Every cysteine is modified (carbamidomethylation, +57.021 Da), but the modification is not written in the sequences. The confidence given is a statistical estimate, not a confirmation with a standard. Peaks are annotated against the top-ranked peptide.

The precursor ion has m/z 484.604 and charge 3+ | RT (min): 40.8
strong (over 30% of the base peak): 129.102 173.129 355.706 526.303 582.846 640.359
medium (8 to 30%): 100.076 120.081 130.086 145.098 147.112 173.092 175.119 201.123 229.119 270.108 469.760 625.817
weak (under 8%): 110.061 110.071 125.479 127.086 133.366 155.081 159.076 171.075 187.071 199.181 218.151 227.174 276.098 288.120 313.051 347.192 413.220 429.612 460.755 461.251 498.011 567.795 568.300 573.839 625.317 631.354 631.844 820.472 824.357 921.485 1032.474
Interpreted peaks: 175.119 [y1 +R], 355.706 [y5^2], 413.220 [y6^2 +D], 469.760 [y7^2 +L], 526.303 [y8^2 +I], 582.846 [y9^2 +L], 640.359 [y10^2 +D], 173.092 [b2 +AT], 288.120 [b3 +D], 347.192 [y5-NH3^2], 921.485 [y7-NH3], 460.755 [y7-H2O^2], 461.251 [y7-NH3^2], 573.839 [y9-H2O^2], 631.354 [y10-H2O^2], 631.844 [y10-NH3^2], 155.081 [b2-H2O], 270.108 [b3-H2O], 145.098 [a2], 199.181 [internal-LI-CO], 201.123 [internal-DL-CO], 227.174 [internal-LI], 229.119 [internal-DL], 110.071 [Imm-H]
Call: ATDLILDHIRER
Estimated probability: 0.99
Alternative assignments: none found
Molecular formula: C62H106N20O20 | Calculated monoisotopic mass: 1450.7892 Da | Bond coverage: 7 of 11 | From protein: Peptidyl-tRNA hydrolase (PTRH1, Q86Y79) | Position in protein: 195-206 | Protein's organism: Homo sapiens | Measured neutral mass: 1450.790 Da | Residues the ladder does not order: A1-T2, H8-E11

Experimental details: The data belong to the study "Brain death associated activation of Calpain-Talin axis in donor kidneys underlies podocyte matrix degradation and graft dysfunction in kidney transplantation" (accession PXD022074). The sample was obtained from Homo sapiens. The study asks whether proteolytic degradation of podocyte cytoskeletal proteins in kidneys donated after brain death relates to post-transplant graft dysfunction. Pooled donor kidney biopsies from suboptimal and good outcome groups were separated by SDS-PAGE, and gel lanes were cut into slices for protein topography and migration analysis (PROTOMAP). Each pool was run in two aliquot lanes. The sample: run type: fraction series; material: kidney cortex biopsy, pooled; fraction: gel slice 20. The protein sample was treated with trypsin for digestion. For these measurements the instrument was Q Exactive HF.